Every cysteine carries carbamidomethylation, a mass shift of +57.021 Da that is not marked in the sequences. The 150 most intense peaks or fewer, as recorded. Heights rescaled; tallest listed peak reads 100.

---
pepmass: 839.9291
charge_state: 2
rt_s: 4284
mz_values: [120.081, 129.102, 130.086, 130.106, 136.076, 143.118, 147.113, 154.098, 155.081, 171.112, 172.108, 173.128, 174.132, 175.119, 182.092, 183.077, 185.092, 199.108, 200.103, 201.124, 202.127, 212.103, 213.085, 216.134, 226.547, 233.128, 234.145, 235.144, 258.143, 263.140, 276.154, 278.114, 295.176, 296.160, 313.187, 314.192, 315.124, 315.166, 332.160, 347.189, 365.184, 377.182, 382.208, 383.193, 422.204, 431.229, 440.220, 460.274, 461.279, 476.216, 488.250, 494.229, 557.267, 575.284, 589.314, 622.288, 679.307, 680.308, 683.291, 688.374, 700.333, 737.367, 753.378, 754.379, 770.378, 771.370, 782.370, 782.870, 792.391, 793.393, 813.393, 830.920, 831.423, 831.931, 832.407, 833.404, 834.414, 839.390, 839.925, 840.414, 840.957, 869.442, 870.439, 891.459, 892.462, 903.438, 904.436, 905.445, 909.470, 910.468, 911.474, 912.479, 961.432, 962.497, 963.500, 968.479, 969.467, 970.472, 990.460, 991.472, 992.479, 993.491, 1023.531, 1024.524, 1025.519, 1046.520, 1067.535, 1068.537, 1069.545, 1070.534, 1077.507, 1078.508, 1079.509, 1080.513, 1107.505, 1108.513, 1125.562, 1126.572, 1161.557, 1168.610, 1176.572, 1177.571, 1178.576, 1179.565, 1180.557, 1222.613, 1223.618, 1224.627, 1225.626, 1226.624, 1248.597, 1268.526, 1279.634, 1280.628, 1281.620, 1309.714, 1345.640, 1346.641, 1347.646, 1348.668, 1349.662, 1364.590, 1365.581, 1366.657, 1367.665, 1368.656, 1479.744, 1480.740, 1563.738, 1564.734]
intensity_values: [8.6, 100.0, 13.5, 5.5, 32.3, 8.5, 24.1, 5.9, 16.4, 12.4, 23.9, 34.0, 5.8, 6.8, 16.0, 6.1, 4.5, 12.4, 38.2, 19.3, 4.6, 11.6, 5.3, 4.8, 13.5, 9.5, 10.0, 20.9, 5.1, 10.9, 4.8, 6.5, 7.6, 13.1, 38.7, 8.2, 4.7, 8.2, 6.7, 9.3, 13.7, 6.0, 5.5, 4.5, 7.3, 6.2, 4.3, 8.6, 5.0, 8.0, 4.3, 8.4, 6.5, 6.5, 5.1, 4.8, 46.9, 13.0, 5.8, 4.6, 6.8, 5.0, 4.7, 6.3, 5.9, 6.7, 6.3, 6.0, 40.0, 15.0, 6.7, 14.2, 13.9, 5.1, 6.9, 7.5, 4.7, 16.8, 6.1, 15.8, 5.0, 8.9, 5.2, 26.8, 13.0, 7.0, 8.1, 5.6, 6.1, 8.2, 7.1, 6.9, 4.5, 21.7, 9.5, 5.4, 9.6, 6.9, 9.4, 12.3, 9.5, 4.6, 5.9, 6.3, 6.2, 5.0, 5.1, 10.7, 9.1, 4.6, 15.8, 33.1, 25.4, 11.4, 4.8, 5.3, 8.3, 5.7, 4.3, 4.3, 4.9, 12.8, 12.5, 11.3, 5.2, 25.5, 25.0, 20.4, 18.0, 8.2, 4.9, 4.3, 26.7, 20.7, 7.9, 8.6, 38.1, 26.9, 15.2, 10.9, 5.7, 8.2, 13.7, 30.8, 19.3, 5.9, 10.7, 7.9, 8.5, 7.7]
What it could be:
  QALSGPYAVIGQEMSK, 99%
Modified residues: none; Formula: C73H119N19O24S; Calculated monoisotopic mass: 1677.8396 Da; Bond coverage: 14 of 15; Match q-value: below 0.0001; Organism: Fervidobacterium pennivorans; Neutral mass: 1677.844 Da; Termini: one end was not made by the enzyme
Identified fragments: 129.102 (y1-H2O) | 130.086 (y1-NH3) | 130.106 (y1-H2O 13C) | 136.076 (imm. Y) | 143.118 (internal AV-CO) | 147.113 (y1) | 155.081 (internal GP) | 171.112 (internal AV) | 172.108 (a2) | 173.128 (internal LS-CO) | 174.132 (internal LS-CO 13C) | 182.092 (b2-H2O) | 183.077 (b2-NH3) | 200.103 (b2) | 201.124 (internal LS) | 202.127 (internal LS 13C) | 216.134 (y2-H2O) | 234.145 (y2) | 258.143 (internal LSG) | 295.176 (b3-H2O) | 296.160 (b3-NH3) | 313.187 (b3) | 314.192 (b3 13C) | 332.160 (internal PYA) | 365.184 (y3) | 382.208 (b4-H2O) | 383.193 (b4-NH3) | 431.229 (internal PYAV) | 476.216 (y4-H2O) | 494.229 (y4) | 622.288 (y5) | 679.307 (y6) | 680.308 (y6 13C) | 700.333 (b7-NH3) | 770.378 (b8-H2O) | 771.370 (b8-NH3) | 792.391 (y7) | 793.393 (y7 13C) | 830.920 (prec-H2O 2+) | 831.423 (prec-H2O 2+ 13C) | 831.931 (prec-H2O 2+ 13C2) | 839.925 (prec 2+) | 891.459 (y8) | 892.462 (y8 13C) | 962.497 (y9) | 963.500 (y9 13C) | 1125.562 (y10) | 1126.572 (y10 13C) | 1222.613 (y11) | 1223.618 (y11 13C) | 1224.627 (y11 13C2) | 1225.626 (y11 13C3) | 1279.634 (y12) | 1280.628 (y12 13C) | 1281.620 (y12 13C2) | 1366.657 (y13) | 1367.665 (y13 13C) | 1479.744 (y14) | 1480.740 (y14 13C)

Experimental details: Sample species: Fervidobacterium pennivorans DSM 9078. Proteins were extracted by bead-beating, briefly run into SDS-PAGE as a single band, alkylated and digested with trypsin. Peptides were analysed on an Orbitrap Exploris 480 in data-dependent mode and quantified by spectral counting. Sample details: strain: DSM 9078; genome: CP003260. The proteins underwent trypsin digestion. Run on Orbitrap Exploris 480.